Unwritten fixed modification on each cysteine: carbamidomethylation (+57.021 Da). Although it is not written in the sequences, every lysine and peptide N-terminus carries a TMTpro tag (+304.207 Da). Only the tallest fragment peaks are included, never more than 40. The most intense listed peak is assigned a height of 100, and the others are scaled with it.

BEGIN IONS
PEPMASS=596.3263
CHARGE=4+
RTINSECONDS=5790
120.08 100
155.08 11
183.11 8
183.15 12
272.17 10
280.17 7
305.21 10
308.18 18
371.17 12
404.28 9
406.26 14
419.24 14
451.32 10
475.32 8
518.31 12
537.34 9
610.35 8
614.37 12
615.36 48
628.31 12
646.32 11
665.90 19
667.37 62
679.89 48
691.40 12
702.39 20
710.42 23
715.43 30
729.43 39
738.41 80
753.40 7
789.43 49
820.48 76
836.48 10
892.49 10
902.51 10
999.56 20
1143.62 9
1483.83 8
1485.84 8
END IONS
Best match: TFGGAPGFSLGSPLSSPVFPR
Confidence: almost certain
Also possible: -
Chemical formula: C105[13C]7H169N25[15N]2O30
Calculated mass: 2381.2704 Da
Bonds covered: 14 of 20
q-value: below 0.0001
Species: Mus musculus
Neutral mass: 2381.276 Da
Fragment annotation:
y2	272.17
y3	419.24
y4	518.31
y5	615.36
y5 2+	308.18
y6	702.39
y7	789.43
y8	902.51
y9	999.56
y11	1143.62
b1	406.26
b3	610.35
b4	667.37
b5	738.41
b7	892.49
a5	710.42
internal PG	155.08
immonium F	120.08
cleaved tag	305.21

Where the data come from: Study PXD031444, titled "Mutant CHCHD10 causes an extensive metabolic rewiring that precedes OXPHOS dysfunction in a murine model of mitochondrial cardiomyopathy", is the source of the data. The biological material was derived from Mus musculus. Sample conditions: material: heart. The protease here was trypsin. The mass spectrometer used was Orbitrap Fusion Lumos, with HCD as the fragmentation method.